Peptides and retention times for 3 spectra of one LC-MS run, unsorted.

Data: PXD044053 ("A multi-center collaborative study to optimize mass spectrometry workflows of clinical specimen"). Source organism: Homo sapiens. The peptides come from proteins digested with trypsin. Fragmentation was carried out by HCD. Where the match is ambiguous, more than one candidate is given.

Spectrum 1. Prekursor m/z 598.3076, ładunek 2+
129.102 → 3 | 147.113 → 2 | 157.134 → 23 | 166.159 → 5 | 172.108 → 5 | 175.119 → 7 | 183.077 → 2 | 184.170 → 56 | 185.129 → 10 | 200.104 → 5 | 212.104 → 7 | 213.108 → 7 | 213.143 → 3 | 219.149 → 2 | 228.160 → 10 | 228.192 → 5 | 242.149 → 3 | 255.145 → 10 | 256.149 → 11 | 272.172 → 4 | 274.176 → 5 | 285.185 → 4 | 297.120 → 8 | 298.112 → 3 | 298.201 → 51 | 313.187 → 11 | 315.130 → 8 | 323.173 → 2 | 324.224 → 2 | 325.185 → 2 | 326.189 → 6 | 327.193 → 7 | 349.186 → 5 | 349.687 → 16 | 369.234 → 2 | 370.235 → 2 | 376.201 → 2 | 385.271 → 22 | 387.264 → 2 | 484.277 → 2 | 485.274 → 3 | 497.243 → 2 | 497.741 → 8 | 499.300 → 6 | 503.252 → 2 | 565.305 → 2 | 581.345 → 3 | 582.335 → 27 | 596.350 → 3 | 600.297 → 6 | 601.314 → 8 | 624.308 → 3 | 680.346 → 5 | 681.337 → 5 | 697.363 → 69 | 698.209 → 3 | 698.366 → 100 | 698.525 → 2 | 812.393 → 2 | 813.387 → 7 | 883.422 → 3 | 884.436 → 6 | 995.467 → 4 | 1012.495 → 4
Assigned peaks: a2 (157.13), y1 (175.12), b2 (185.13), b3 (313.19), int(QAD) (315.13), int(PPQ) (323.17), y6^2+ (349.19), y9-H2O^2+ (497.24), y6 (697.36), y7 (812.39), y8 (883.42)
Candidates, best first: {"ALQADPPQAER": "high"}
Recorded at 33.4 min

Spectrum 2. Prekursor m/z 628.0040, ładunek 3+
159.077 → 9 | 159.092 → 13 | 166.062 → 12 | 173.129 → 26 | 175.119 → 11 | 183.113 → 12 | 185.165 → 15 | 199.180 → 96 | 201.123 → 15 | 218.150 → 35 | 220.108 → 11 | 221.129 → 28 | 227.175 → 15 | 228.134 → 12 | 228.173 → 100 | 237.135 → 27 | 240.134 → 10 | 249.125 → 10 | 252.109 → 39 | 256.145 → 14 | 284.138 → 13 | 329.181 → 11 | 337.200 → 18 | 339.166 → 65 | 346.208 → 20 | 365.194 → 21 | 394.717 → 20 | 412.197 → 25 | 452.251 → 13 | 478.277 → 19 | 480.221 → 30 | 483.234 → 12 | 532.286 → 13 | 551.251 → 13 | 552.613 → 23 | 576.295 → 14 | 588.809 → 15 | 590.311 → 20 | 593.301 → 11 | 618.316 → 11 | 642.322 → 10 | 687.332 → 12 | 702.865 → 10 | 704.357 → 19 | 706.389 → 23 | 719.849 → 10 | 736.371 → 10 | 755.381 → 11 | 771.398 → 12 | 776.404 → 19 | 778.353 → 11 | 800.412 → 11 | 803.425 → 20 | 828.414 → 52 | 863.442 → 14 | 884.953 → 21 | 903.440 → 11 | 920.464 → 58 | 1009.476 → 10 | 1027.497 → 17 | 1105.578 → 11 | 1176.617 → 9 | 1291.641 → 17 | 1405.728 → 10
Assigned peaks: imm W (159.09), a2 (199.18), y2-NH3 (201.12), y2 (218.15), b2 (227.18), int(LGG) (228.13), int(GGH) (252.11), y3-NH3 (329.18), y3 (346.21), int(LGGH) (365.19), int(PWQ) (412.20), b5 (478.28), int(PWQA) (483.23), y4 (532.29), y15^3+ (552.61), y10^2+ (588.81), y16^3+ (590.31), y12^2+ (702.87), b7 (706.39), y13^2+ (771.40), y6 (776.40), y15^2+ (828.41), y7 (863.44), y16^2+ (884.95), y8-NH3 (903.44), y8 (920.46), y9 (1105.58), y10 (1176.62), y11 (1291.64)
Candidates, best first: {"ILGGHLDAK(cam)GSFPWQAK": "fairly high"}
Recorded at 50.3 min

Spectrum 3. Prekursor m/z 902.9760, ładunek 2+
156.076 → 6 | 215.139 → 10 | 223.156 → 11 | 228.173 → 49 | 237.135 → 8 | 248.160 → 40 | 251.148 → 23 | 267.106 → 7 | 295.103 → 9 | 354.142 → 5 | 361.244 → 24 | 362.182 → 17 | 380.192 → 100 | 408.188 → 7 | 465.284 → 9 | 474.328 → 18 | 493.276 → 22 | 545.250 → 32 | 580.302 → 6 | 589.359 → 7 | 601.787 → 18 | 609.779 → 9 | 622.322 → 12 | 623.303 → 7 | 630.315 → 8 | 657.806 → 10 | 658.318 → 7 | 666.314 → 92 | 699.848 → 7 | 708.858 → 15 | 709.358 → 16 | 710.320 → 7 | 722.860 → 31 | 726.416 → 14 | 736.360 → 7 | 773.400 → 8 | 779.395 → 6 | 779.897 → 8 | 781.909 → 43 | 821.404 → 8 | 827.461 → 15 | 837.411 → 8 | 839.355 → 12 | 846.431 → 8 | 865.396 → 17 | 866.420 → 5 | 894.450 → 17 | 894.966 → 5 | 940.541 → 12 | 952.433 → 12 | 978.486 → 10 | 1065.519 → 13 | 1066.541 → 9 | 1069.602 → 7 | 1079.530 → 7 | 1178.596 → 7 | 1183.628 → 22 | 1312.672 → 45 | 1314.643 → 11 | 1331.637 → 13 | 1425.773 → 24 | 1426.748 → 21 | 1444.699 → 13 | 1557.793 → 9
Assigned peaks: a2 (215.14), int(HL-CO) (223.16), y2 (248.16), int(HL) (251.15), int(Q(deam)H) (267.11), int(THD) (354.14), y3 (361.24), b3-H2O (362.18), b3 (380.19), a4 (465.28), y4 (474.33), b4 (493.28), y5 (589.36), b5 (622.32), b11-NH3^2+ (657.81), b11^2+ (666.31), b12^2+ (722.86), y6 (726.42), b6 (736.36), y13-NH3^2+ (773.40), b13^2+ (779.40), b13^2+ 13C (779.90), y13^2+ (781.91), b14-NH3^2+ (821.40), y7 (827.46), a7 (837.41), y14^2+ (846.43), b7 (865.40), p-NH3^2+ (894.45), y8 (940.54), b8 (978.49), y9 (1069.60), b9 (1079.53), y10 (1183.63), y11 (1312.67), b11 (1331.64), y12 (1425.77), b12 (1444.70), b13 (1557.79)
Candidates, best first: {"LQ(deam)HLENELTHDIITK": "high"}
Recorded at 48.7 min